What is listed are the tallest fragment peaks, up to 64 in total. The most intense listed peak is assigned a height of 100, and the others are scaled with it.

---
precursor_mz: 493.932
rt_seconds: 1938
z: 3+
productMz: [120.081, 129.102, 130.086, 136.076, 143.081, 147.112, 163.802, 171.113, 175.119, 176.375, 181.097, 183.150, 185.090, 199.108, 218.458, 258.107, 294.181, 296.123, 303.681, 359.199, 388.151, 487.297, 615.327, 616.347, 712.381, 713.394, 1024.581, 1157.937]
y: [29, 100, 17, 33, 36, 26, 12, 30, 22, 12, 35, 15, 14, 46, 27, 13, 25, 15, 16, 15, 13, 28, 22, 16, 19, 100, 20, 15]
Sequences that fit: {"AADPTPTLPESRPK": "very strong, 99%"}
Matched intensity: 46%; Bond coverage: 7 of 13; Measured neutral mass: 1478.774 Da; Cleavage: one end was not made by the enzyme; Stretches of unproven order: P4-T5, P6-L8, S11-P13
Explained peaks: {"129.102": "y1-18", "130.086": "y1-17", "143.081": "b2", "147.112": "y1", "258.107": "b3", "487.297": "y4", "616.347": "y5", "713.394": "y6", "1024.581": "y9"}

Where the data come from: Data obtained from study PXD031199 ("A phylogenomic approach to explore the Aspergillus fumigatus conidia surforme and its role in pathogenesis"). Recorded for this sample: material: conidial surface peptides (trypsin shaving); medium: potato dextrose agar. The digestion used trypsin. Acquisition was done on Q Exactive HF.